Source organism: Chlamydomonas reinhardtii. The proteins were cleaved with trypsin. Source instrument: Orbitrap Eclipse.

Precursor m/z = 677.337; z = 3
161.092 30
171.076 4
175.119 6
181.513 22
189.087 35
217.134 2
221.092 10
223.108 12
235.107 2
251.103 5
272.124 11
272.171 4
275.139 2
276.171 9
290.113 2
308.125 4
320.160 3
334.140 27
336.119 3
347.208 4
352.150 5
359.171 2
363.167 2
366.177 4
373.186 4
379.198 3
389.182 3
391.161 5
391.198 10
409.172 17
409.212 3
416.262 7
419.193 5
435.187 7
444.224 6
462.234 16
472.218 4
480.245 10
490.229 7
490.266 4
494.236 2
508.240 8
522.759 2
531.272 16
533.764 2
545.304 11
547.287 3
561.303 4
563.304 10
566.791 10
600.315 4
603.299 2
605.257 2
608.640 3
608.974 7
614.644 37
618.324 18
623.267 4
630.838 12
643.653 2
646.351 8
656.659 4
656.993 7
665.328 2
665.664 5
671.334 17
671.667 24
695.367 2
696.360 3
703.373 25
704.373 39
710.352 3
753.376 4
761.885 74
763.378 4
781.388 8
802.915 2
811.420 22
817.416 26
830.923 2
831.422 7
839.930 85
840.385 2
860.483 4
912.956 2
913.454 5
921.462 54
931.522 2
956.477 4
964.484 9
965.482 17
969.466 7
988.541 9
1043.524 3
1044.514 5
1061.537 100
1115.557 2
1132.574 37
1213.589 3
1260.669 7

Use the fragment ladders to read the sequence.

The precursor m/z of 677.337 at charge 3+ translates to a neutral mass of 2028.989 Da.

Series: y; read from: C-terminus; start: water plus a proton (19.018):
y1 175.119: +156.101 = R
y3 416.262: +241.143 = maybe L/I + Q; order not shown
y4 545.304: +129.042 = E
y5 646.351: +101.047 = T
y6 703.373: +57.022 = G
y7 817.416: +114.043 = N
y8 964.484: +147.068 = F
y9 1061.537: +97.053 = P
y10 1132.574: +71.037 = A
y11 1260.669: +128.095 = K
Gap from the last y ion to MH+: 769.33 = an unresolved gap

Reading from the N-terminal end, the b series starts at a proton (1.007):
b2 189.087: +188.080 = maybe G + M, or S + T; order not shown
b3 352.150: +163.063 = Y
b4 409.172: +57.022 = G
b5 508.240: +99.068 = V
b6 623.267: +115.027 = D
b? 969.466: +346.199 = an unresolved gap
b? 1213.589: +244.123 = maybe F + P, or L/I + M; order not shown

Joining the ladders at b 623.267 and y 1260.669: 147.07 = F

Reading, N- to C-terminus: {188.080}YGVDFKAPFNGTE{241.143}R (unresolved stretches are given as masses).

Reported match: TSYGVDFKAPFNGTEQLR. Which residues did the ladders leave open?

- TS: calculated 188.080, observed 188.080
- QL: calculated 241.143, observed 241.143
The whole peptide comes to 2028.991 Da, against 2028.989 measured.

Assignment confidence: 99%
Peaks accounted for: 1061.54 (y9) | 839.93 (y15(2+)) | 761.89 (y13(2+)) | 921.46 (y16(2+)) | 704.37 (y12(2+)) | 1132.57 (y10) | 614.64 (y16(3+)) | 189.09 (b2) | 161.09 (a2) | 334.14 (b3-H2O) | 817.42 (y7) | 703.37 (y6) | 671.67 (precursor-NH3(3+)) | 811.42 (y14(2+)) | 671.33 (precursor-H2O(3+)) | 409.17 (b4) | 531.27 (y9(2+)) | 462.23 (int DFKA) | 223.11 (int SY-CO) | 630.84 (y11(2+)) | 545.30 (y4) | 272.12 (int GVD) | 221.09 (int YG) | 480.25 (a5) | 391.20 (int DFK) | 566.79 (y10(2+)) | 276.17 (int FK) | 964.48 (y8) | 508.24 (b5) | 646.35 (y5) | 969.47 (b9) | 435.19 (int YGVD) | 831.42 (y15-NH3(2+)) | 1260.67 (y11) | 490.23 (b5-H2O) | 416.26 (y3) | 175.12 (y1) | 352.15 (b3) | 419.19 (int GVDF) | 251.10 (int SY) | 391.16 (b4-H2O) | 1044.51 (y9-NH3) | 623.27 (b6) | 753.38 (y13-NH3(2+)) | 171.08 (b2-H2O) | 308.13 (int SYG) | 490.27 (int VDFK) | 347.21 (int FKA) | 320.16 (int YGV) | 1043.52 (y9-H2O) | 1213.59 (b11) | 409.21 (y7(2+)) | 1115.56 (y10-NH3) | 643.65 (y17(3+)) | 290.11 (int SYG-H2O) | 830.92 (y15-H2O(2+)) | 912.96 (y16-NH3(2+)) | 695.37 (y12-H2O(2+)) | 522.76 (y9-NH3(2+)) | 359.17 (int PFN) | 605.26 (b6-H2O) | 533.76 (b10(2+))